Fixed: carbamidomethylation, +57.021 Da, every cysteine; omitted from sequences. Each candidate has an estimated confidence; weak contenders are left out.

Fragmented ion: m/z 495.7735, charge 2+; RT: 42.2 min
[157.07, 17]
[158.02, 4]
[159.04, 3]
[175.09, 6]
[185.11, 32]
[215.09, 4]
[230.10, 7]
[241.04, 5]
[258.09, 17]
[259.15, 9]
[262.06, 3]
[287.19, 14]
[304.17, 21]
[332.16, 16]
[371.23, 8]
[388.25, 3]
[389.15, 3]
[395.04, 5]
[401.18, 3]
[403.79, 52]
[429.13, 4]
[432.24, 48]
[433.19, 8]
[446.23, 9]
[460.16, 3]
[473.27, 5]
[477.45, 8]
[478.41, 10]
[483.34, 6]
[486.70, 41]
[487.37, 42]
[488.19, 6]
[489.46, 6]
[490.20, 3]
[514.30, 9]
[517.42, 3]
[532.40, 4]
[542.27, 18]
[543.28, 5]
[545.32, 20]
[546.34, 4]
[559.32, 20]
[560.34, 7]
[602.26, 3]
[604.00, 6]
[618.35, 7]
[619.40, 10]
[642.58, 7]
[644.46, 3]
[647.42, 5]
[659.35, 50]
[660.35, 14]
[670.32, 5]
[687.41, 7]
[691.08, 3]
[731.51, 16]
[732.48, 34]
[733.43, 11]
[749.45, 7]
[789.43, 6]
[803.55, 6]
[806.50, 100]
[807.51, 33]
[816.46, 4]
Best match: ALFNLQER (confidence 99%)
Mods: none
Elemental formula: C44H71N13O13
Precursor error: +3.0 ppm
Intensity explained: 65%
Bonds covered: 6 of 7
Source protein: Large ribosomal subunit assembly factor BipA (bipA, U1FAX6)
Taxon: Cutibacterium granulosum
Peptide ends: one end was not made by the enzyme
Peak annotations:
y1	175.09
y3	432.24
y4	545.32
y5	659.35
y6	806.50
y6(2+)	403.79
b2	185.11
b3	332.16
b4	446.23
b5	559.32
b6	687.41
b7	816.46
y2-NH3	287.19
y6-NH3	789.43
b4-NH3	429.13
b5-NH3	542.27
b6-NH3	670.32
y1-H2O or a2	157.07
y2 or a3	304.17
precursor-H2O(2+)	486.70
y3 M+1	433.19
b5-NH3 M+1	543.28
y4 M+1	546.34
b5 M+1	560.34
y5 M+1	660.35
y6 M+1	807.51

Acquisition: The sample was obtained from Cutibacterium granulosum DSM 20700. Peptides were generated by digestion with trypsin. Mass spectrometer Orbitrap Fusion Lumos, fragmentation CID. The fragment scans are low resolution (about ±0.5 m/z).